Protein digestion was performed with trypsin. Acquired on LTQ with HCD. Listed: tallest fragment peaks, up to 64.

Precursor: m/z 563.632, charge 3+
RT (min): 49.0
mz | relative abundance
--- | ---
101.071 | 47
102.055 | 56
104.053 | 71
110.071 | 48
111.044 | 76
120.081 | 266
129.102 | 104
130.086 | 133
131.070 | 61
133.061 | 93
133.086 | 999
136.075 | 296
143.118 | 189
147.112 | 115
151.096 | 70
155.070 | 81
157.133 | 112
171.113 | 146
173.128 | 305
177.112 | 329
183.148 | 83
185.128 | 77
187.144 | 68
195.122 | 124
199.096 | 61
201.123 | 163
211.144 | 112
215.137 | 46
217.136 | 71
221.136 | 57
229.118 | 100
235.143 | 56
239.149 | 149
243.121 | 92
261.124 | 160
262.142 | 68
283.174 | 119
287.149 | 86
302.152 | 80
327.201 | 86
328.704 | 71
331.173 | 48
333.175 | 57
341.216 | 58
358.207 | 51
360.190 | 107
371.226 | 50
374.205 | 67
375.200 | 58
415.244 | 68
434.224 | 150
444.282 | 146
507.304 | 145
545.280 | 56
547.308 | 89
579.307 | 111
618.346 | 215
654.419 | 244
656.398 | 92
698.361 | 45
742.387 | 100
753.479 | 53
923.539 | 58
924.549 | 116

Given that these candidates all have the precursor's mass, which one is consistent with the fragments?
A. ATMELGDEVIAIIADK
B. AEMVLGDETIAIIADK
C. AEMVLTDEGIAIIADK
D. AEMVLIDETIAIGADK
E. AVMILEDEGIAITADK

E; AVMILEDEGIAITADK.

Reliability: 99%
Peak identities: immonium E = 102.06, immonium M = 104.05, y1-H2O = 129.10, y1-NH3 = 130.09, a2 = 143.12, y1 = 147.11, b2 = 171.11, y2 = 262.14, b3 = 302.15, y3 = 333.18, y4 = 434.22, y5 = 547.31, y6 = 618.35